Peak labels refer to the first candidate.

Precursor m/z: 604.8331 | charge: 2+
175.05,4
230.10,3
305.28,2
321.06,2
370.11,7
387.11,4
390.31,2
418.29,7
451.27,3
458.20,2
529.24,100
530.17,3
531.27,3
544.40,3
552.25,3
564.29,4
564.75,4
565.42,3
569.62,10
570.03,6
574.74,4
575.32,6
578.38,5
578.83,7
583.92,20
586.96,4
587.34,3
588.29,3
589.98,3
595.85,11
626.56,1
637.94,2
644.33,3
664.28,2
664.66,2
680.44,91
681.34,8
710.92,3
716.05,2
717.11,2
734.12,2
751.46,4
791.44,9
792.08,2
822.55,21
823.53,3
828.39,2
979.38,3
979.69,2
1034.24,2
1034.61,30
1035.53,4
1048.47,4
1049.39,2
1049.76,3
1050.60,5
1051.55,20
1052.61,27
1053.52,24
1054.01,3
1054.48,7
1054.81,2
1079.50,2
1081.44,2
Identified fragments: y1 +R 175.05, y4 +APD 458.20, y5 +A 529.24, y6 +D 644.33, y7 +F 791.44, b1 +[+304.2071]-L 418.29, b2 +F 565.42, b3 +D 680.44, b4 +A 751.46, b5 +A 822.55, b7 +PD 1034.61, a1 390.31, precursor-H2O++ 595.85, y5 iso1 530.17, b3 iso1 681.34, b5 iso1 823.53, b7 iso1 1035.53
Ranked matches:
1. [+304.2071]-LFDAAPDR	near certain
Calculated mass: 1207.6522 Da; Share of listed intensity explained: 57%; Bonds covered: 6 of 7; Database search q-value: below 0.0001; Species: Streptomyces formicae; Neutral mass: 1207.652 Da; Residues whose order the peaks leave open: P6-D7

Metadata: Origin (species): Streptomyces formicae. Sample conditions: material: whole-cell biomass; medium: SFM agar; time: 5 days growth. Enzymatic digestion was performed using trypsin. The fragmentation method was CID, and the measurements were made on Orbitrap Eclipse. MS2 resolution: low (0.5 m/z tolerance).